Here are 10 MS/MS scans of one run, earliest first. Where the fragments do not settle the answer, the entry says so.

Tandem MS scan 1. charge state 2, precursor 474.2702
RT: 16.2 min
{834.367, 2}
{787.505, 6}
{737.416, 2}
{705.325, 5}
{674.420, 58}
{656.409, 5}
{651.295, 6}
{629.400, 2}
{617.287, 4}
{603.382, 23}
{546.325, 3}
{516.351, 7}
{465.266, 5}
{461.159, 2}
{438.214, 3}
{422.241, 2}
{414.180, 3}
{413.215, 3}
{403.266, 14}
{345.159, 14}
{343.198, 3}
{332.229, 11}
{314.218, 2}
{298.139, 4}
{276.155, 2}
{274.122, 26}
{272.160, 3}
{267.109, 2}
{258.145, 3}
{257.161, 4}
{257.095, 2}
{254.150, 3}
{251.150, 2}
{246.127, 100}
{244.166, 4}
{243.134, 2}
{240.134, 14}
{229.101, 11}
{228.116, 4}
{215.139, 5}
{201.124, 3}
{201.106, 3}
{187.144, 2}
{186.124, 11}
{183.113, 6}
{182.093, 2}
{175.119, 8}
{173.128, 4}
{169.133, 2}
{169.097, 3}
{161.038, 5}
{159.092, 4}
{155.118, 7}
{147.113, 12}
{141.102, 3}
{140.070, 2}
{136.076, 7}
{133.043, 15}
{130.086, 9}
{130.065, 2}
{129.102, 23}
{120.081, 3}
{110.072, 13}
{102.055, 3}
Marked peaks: {"147.113": "y1", "332.229": "y2", "403.266": "y3", "516.351": "y4", "603.382": "y5", "674.420": "y6", "787.505": "y7", "274.122": "b2", "345.159": "b3", "129.102": "y1-H2O", "130.086": "y1-NH3", "314.218": "y2-H2O", "656.409": "y6-H2O", "414.180": "b4-H2O", "133.043": "a1", "246.127": "a2", "465.266": "p-H2O²⁺", "173.128": "internal-SI-CO", "183.113": "internal-SI-H2O", "201.124": "internal-SI", "254.150": "internal-LAS-H2O", "257.161": "internal-AK[Carbamidomethyl]", "272.160": "internal-LAS", "343.198": "internal-ASIA"}
Leading candidate: C[Carbamidomethyl]LASIAK[Carbamidomethyl]K
Estimated confidence: fairly confident
Modifications: carbamidomethylation on C1 and carbamidomethylation on K7 | Calculated mass: 946.5270 Da | Taxon: Bos taurus | Observed mass: 946.526 Da | Order not fixed by the main ion series: none

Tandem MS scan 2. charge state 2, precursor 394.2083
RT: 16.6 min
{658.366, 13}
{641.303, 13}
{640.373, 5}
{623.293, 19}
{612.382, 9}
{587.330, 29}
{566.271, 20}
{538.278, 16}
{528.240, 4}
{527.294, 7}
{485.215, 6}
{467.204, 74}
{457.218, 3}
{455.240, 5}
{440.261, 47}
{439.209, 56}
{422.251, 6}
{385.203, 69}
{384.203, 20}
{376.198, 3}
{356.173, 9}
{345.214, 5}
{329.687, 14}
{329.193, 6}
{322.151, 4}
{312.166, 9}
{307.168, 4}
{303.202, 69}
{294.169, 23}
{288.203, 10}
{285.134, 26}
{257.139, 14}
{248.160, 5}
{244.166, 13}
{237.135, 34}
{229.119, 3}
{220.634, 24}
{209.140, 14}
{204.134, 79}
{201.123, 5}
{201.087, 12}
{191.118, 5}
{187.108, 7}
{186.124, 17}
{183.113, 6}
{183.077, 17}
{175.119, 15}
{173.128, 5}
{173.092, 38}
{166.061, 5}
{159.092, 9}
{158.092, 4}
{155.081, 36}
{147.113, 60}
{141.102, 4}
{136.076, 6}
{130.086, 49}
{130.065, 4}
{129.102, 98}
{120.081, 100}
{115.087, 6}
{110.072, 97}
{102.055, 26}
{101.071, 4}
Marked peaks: {"147.113": "y1", "204.134": "y2", "303.202": "y3", "440.261": "y4", "220.634": "y4²⁺", "587.330": "y5", "294.169": "y5²⁺", "658.366": "y6", "329.687": "y6²⁺", "201.087": "b2", "485.215": "b4", "641.303": "b6", "129.102": "y1-H2O", "130.086": "y1-NH3", "186.124": "y2-H2O", "187.108": "y2-NH3", "422.251": "y4-H2O", "183.077": "b2-H2O", "467.204": "b4-H2O", "566.271": "b5-H2O", "623.293": "b6-H2O", "102.055": "a1", "173.092": "a2", "457.218": "a4", "385.203": "p-H2O²⁺", "209.140": "internal-HV-CO", "237.135": "internal-HV", "257.139": "internal-FH-CO", "285.134": "internal-FH", "356.173": "internal-AFH", "384.203": "internal-FHV", "455.240": "internal-AFHV", "110.072": "immonium H", "120.081": "immonium F"}
Leading candidate: EAFHVGK
Estimated confidence: confident
Modifications: none | Calculated mass: 786.4024 Da | Taxon: Bos taurus | Observed mass: 786.402 Da | Order not fixed by the main ion series: none

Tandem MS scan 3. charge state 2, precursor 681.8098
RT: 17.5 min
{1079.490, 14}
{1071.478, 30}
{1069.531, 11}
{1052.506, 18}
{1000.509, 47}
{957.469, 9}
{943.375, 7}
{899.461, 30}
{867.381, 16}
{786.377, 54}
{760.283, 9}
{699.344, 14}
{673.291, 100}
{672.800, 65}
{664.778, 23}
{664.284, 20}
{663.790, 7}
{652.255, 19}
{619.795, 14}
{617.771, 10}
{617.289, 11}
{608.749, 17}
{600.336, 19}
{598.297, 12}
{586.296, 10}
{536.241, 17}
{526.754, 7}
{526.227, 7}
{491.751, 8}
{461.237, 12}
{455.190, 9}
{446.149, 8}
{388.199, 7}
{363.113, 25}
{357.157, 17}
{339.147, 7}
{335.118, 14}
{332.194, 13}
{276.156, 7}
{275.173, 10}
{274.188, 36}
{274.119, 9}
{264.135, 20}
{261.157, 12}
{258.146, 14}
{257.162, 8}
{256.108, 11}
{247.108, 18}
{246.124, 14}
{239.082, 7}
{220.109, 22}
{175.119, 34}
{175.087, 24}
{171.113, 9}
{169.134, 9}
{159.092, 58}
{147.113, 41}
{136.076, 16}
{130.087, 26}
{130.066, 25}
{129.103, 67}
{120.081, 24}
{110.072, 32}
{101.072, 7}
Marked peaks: {"147.113": "y1", "261.157": "y2", "332.194": "y3", "461.237": "y4", "598.297": "y5", "699.344": "y6", "786.377": "y7", "899.461": "y8", "1000.509": "y9", "363.113": "b2", "664.284": "b5", "129.103": "y1-H2O", "130.087": "y1-NH3", "491.751": "y9-H2O²⁺", "446.149": "b3-H2O", "175.087": "a1", "335.118": "a2", "672.800": "p-H2O²⁺", "455.190": "internal-STHE", "110.072": "immonium H", "159.092": "immonium W"}
Leading candidate: W[Oxidation]C[Carbamidomethyl]TISTHEANK
Estimated confidence: fairly confident
Modifications: oxidation on W1 and carbamidomethylation on C2 | Calculated mass: 1361.6034 Da | Taxon: Bos taurus | Observed mass: 1361.605 Da | Order not fixed by the main ion series: W1-C2

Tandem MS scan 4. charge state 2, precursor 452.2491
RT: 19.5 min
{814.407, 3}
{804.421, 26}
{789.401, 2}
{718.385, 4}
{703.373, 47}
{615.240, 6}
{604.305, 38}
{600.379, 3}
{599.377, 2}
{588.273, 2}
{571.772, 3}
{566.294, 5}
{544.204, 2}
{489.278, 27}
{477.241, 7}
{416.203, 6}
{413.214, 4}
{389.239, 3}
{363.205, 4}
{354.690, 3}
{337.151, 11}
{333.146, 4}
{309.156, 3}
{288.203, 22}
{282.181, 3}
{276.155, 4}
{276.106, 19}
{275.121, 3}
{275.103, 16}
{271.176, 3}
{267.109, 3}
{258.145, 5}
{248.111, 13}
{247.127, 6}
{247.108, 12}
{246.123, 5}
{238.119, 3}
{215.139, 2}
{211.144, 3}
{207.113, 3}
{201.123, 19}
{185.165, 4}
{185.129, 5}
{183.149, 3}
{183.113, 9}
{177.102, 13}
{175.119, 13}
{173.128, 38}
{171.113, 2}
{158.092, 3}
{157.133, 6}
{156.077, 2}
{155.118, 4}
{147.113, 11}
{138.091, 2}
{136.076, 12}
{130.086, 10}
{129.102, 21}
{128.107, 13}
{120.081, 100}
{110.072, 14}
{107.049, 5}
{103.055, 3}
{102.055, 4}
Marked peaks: {"175.119": "y1", "288.203": "y2", "489.278": "y4", "604.305": "y5", "703.373": "y6", "804.421": "y7", "201.123": "b2", "158.092": "y1-NH3", "271.176": "y2-NH3", "183.113": "b2-H2O", "282.181": "b3-H2O", "173.128": "a2"}
Leading candidate: VTVDSNLR
Estimated confidence: confident
Modifications: none | Calculated mass: 902.4821 Da | Taxon: Bos taurus | Observed mass: 902.484 Da | Order not fixed by the main ion series: S5-N6

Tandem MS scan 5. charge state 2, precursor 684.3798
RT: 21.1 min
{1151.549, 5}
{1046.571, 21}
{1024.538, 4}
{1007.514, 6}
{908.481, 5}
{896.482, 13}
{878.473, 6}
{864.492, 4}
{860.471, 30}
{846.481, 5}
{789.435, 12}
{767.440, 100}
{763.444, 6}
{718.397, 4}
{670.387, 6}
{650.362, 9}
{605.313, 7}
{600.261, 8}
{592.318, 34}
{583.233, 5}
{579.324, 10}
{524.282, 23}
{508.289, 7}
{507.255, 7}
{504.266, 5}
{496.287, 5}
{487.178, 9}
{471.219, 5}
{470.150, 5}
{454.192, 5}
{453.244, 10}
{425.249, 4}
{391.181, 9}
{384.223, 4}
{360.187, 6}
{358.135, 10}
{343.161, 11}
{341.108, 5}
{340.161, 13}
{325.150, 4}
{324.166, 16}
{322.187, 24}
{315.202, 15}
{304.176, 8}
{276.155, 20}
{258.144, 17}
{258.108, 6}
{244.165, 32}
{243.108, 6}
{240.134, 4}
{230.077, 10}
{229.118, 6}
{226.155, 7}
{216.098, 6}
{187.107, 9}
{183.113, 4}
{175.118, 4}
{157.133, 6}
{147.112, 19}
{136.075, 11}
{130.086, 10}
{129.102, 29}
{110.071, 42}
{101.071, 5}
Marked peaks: {"147.112": "y1", "276.155": "y2", "391.181": "y3", "504.266": "y4", "605.313": "y5", "718.397": "y6", "789.435": "y7", "860.471": "y8", "1046.571": "y9", "592.318": "y10²⁺", "322.187": "b3", "508.289": "b4", "579.324": "b5", "650.362": "b6", "763.444": "b7", "864.492": "b8", "129.102": "y1-H2O", "130.086": "y1-NH3", "258.144": "y2-H2O", "304.176": "b3-H2O", "846.481": "b8-H2O", "157.133": "a2", "229.118": "internal-ID", "324.166": "internal-HK[Carboxymethyl]", "110.071": "immonium H"}
Leading candidate: ALHK[Carboxymethyl]AALTIDEK
Estimated confidence: leaning
Observed mass: 1366.745 Da

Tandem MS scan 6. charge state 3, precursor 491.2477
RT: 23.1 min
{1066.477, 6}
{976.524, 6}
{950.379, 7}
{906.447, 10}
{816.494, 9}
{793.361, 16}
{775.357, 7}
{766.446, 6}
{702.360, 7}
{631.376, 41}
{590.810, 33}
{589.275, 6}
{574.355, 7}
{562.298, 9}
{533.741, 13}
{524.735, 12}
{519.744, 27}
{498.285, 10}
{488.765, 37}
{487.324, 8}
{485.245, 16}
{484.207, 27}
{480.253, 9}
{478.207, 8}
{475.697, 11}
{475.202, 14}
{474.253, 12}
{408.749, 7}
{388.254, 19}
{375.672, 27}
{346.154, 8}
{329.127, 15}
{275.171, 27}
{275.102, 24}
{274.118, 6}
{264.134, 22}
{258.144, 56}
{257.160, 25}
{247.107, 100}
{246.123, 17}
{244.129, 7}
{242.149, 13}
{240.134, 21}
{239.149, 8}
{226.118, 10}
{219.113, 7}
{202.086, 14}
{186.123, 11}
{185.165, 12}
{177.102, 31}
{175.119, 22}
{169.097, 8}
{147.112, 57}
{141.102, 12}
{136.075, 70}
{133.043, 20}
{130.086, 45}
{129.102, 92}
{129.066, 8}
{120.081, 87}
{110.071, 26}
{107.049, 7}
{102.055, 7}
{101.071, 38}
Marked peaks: {"147.112": "y1", "275.171": "y2", "388.254": "y3", "487.324": "y4", "574.355": "y5", "631.376": "y6", "816.494": "y7", "408.749": "y7²⁺", "976.524": "y8", "488.765": "y8²⁺", "562.298": "y9²⁺", "590.810": "y10²⁺", "129.102": "y1-H2O", "130.086": "y1-NH3", "257.160": "y2-H2O", "258.144": "y2-NH3", "480.253": "y8-NH3²⁺", "274.118": "b2-H2O", "275.102": "b2-NH3", "478.207": "b4-H2O", "484.207": "b8-H2O²⁺", "1066.477": "b9-H2O", "533.741": "b9-H2O²⁺", "101.071": "a1", "264.134": "a2", "485.245": "p-H2O³⁺", "226.118": "internal-GSV-H2O", "242.149": "internal-IQ", "244.129": "internal-GSV", "346.154": "internal-C[Carbamidomethyl]K[Carbamidomethyl]", "120.081": "immonium F", "133.043": "immonium C(cam)", "136.075": "immonium Y"}
Leading candidate: QYGFC[Carbamidomethyl]K[Carbamidomethyl]GSVIQK
Estimated confidence: fairly confident
Modifications: carbamidomethylation on C5 and carbamidomethylation on K6 | Calculated mass: 1470.7289 Da | Taxon: Bos taurus | Observed mass: 1470.721 Da | Order not fixed by the main ion series: Q1-Y2

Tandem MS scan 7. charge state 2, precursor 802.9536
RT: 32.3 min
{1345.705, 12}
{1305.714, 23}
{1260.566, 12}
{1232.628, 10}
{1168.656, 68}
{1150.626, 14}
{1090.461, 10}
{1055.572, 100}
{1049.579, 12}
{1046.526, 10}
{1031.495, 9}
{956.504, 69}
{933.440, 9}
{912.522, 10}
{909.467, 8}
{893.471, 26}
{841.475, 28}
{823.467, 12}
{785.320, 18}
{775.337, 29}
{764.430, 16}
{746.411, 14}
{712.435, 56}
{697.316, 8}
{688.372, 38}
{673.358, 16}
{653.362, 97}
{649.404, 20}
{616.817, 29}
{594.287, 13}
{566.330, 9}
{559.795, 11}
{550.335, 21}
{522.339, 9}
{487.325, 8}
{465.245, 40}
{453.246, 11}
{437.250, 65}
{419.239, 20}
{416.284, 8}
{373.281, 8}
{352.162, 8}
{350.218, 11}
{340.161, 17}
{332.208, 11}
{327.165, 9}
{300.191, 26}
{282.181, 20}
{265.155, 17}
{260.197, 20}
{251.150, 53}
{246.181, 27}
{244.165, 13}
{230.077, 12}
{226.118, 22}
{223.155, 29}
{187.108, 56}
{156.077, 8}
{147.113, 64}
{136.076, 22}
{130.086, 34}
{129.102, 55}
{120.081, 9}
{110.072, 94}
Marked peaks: {"147.113": "y1", "260.197": "y2", "373.281": "y3", "487.325": "y4", "712.435": "y6", "841.475": "y7", "956.504": "y8", "1055.572": "y9", "1168.656": "y10", "1305.714": "y11", "653.362": "y11²⁺", "746.411": "y12²⁺", "300.191": "b2", "437.250": "b3", "550.335": "b4", "649.404": "b5", "764.430": "b6", "893.471": "b7", "559.795": "b9²⁺", "1232.628": "b10", "616.817": "b10²⁺", "1345.705": "b11", "673.358": "b11²⁺", "129.102": "y1-H2O", "130.086": "y1-NH3", "823.467": "y7-H2O", "282.181": "b2-H2O", "419.239": "b3-H2O", "522.339": "a4", "223.155": "internal-HL-CO", "226.118": "internal-PQ", "251.150": "internal-HL", "340.161": "internal-PQN", "350.218": "internal-HLV", "453.246": "internal-PQNL", "465.245": "internal-HLVD", "566.330": "internal-PQNLI", "110.072": "immonium H"}
Leading candidate: LK[Carboxymethyl]HLVDEPQNLIK
Estimated confidence: leaning
Observed mass: 1603.893 Da

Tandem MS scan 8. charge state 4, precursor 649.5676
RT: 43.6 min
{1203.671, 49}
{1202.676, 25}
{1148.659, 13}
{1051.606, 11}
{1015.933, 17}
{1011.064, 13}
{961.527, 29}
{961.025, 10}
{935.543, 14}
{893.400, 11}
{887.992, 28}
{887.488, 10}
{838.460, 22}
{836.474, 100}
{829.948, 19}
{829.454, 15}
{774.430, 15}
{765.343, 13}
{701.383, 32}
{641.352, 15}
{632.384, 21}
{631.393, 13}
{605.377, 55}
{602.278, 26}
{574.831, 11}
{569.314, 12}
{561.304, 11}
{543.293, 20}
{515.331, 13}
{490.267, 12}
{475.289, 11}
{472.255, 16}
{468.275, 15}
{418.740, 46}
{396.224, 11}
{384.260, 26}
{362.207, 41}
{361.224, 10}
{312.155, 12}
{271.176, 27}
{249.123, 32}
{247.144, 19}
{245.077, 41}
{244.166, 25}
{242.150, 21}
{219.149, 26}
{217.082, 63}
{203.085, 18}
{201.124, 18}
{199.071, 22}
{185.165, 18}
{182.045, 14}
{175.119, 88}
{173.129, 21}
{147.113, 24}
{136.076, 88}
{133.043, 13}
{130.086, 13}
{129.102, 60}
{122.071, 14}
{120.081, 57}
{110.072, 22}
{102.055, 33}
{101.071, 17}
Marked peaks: {"175.119": "y1", "515.331": "y5", "247.144": "y7³⁺", "836.474": "y8", "418.740": "y8²⁺", "935.543": "y9", "468.275": "y9²⁺", "569.314": "y11²⁺", "602.278": "b5", "765.343": "b6", "893.400": "b7", "101.071": "immonium Q", "102.055": "immonium E", "110.072": "immonium H", "133.043": "immonium C(cam)", "136.076": "immonium Y"}
Leading candidate: KSVDD[Carbamidomethyl]YQEC[Carbamidomethyl]YLAMVPSHAVVAR
Estimated confidence: doubtful
Other candidates: KSVD[Carbamidomethyl]DYQEC[Carbamidomethyl]YLAMVPSHAVVAR - doubtful; K[Carbamidomethyl]SVDDYQEC[Carbamidomethyl]YLAMVPSHAVVAR - doubtful
Observed mass: 2594.241 Da

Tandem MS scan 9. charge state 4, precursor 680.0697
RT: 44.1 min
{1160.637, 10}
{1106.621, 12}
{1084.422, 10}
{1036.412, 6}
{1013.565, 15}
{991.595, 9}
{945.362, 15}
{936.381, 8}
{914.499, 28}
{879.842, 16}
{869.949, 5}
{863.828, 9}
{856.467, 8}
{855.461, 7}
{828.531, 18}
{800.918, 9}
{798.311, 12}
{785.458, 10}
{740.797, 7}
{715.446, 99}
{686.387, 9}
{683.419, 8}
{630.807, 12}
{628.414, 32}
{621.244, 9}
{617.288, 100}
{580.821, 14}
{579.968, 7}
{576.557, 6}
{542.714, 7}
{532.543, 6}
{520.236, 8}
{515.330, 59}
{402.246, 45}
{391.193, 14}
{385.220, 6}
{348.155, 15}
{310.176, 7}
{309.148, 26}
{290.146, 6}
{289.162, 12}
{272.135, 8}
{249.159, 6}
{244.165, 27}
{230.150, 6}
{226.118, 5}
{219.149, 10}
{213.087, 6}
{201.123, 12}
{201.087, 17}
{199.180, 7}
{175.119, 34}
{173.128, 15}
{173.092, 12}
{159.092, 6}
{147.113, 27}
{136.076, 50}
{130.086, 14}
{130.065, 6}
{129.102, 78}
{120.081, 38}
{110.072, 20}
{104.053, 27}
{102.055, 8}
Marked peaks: {"175.119": "y1", "289.162": "y2", "402.246": "y3", "515.330": "y4", "628.414": "y5", "715.446": "y6", "828.531": "y7", "991.595": "y8", "1106.621": "y9", "863.828": "b15²⁺", "945.362": "b16²⁺", "272.135": "y2-NH3", "385.220": "y3-NH3", "1036.412": "b18-H2O²⁺", "102.055": "immonium E", "104.053": "immonium M", "136.076": "immonium Y"}
Leading candidate: CCTKPESERM[Oxidation]PCTEDYLSLILNR
Estimated confidence: leaning
Other candidates: CCTKP[Oxidation]ESERMPCTEDYLSLILNR - doubtful; CCTKPESERMP[Oxidation]CTEDYLSLILNR - doubtful
Taxon: Bos taurus | Observed mass: 2716.250 Da

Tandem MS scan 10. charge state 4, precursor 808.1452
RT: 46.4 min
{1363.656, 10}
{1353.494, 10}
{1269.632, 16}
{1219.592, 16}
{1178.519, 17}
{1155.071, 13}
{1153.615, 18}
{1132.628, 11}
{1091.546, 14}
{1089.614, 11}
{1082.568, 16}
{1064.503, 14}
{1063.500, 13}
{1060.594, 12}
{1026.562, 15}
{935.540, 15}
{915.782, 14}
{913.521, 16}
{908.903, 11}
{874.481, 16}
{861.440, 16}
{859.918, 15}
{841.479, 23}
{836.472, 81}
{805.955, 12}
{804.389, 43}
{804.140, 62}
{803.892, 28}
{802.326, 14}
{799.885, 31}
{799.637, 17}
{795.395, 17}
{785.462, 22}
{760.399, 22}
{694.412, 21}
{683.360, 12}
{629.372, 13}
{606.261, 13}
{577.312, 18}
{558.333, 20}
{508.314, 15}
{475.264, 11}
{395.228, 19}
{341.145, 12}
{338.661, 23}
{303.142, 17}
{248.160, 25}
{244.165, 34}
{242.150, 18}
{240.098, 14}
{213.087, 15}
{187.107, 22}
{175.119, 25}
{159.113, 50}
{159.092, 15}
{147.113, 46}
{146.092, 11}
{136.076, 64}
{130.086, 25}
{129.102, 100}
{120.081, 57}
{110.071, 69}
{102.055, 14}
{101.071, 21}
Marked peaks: {"147.113": "y1", "248.160": "y2", "395.228": "y3", "508.314": "y4", "694.412": "y6", "841.479": "y7", "1026.562": "y9", "1269.632": "y11", "129.102": "y1-H2O", "130.086": "y1-NH3", "1363.656": "y24-NH3²⁺", "240.098": "b2-NH3", "341.145": "b3-NH3", "606.261": "b5-H2O", "1353.494": "b12-NH3", "802.326": "b14-NH3²⁺", "101.071": "a1", "803.892": "p-NH3⁴⁺", "102.055": "immonium E", "110.071": "immonium H", "120.081": "immonium F", "804.140": "p-NH3⁴⁺ isotope", "804.389": "p-NH3⁴⁺ 2nd isotope"}
Leading candidate: QQTQ[Deamidated]HAVEGDC[Carbamidomethyl]DIHVLKQDGQFSVLFTK
Estimated confidence: doubtful
Other candidates: QQTQHAVEGDC[Carbamidomethyl]DIHVLKQ[Deamidated]DGQFSVLFTK - doubtful; QQ[Deamidated]TQHAVEGDC[Carbamidomethyl]DIHVLKQDGQFSVLFTK - doubtful; QQTQHAVEGDC[Carbamidomethyl]DIHVLKQDGQFSVLFTK via the M+1 peak - doubtful
Observed mass: 3228.552 Da

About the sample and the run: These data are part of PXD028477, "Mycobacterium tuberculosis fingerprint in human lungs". Species listed for the study: Homo sapiens and Mycobacterium tuberculosis H37Rv. Recorded for this sample: material: exhaled breath condensate; extract: total protein, trypsin digest. The digestion used trypsin. The data come from Q Exactive HF-X.